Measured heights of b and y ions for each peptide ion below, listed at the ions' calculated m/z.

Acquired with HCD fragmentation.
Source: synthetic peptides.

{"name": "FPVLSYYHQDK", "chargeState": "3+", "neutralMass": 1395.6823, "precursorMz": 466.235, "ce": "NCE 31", "mz": [147.113, 245.128, 262.140, 264.132, 344.197, 345.664, 390.198, 427.196, 457.281, 470.712, 527.254, 527.257, 544.313, 568.282, 576.788, 625.314, 690.321, 707.376, 853.384, 870.440, 940.416, 1053.500, 1135.557, 1152.568], "intensity": [28, 21, 12, 6, 5, 3, 21, 6, 18, 38, 100, 100, 3, 3, 19, 26, 19, 5, 19, 1, 62, 36, 1, 7], "ion": ["y_1", "b_2", "y_2", "y_4 2+", "b_3", "y_5 2+", "y_3", "y_6 2+", "b_4", "y_7 2+", "y_8 2+", "y_4", "b_5", "b_9 2+", "y_9 2+", "y_10 2+", "y_5", "b_6", "y_6", "b_7", "y_7", "y_8", "b_9", "y_9"]}

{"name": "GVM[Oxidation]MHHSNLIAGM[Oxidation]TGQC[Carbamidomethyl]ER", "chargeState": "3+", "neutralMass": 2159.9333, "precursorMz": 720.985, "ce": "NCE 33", "mz": [175.119, 455.687, 512.229, 1023.450], "intensity": [42, 77, 100, 27], "ion": ["y_1", "b_8 2+", "b_9 2+", "b_9"]}

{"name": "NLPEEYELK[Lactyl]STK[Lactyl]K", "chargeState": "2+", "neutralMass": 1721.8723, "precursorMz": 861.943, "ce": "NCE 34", "mz": [147.113, 228.134, 325.187, 347.229, 448.277, 454.230, 535.309, 735.425, 748.380, 848.509, 977.551, 1140.615, 1269.657, 1398.700, 1495.753], "intensity": [26, 25, 8, 39, 26, 9, 70, 73, 70, 61, 59, 62, 69, 45, 100], "ion": ["y_1", "b_2", "b_3", "y_2", "y_3", "b_4", "y_4", "y_5", "y_11 2+", "y_6", "y_7", "y_8", "y_9", "y_10", "y_11"]}

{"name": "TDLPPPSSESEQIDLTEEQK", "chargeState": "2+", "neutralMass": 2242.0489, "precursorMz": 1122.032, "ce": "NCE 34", "mz": [147.113, 217.082, 275.171, 330.166, 533.257, 634.304, 747.388, 862.415, 908.926, 957.452, 1719.792, 1816.845], "intensity": [30, 39, 39, 29, 26, 20, 38, 28, 100, 41, 42, 26], "ion": ["y_1", "b_2", "y_2", "b_3", "y_4", "y_5", "y_6", "y_7", "y_16 2+", "y_17 2+", "y_15", "y_16"]}

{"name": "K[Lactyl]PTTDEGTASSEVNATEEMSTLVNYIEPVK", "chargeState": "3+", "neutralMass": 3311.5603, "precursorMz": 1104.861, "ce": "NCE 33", "mz": [147.113, 298.176, 399.224, 744.341], "intensity": [100, 98, 72, 92], "ion": ["y_1", "b_2", "b_3", "b_6"]}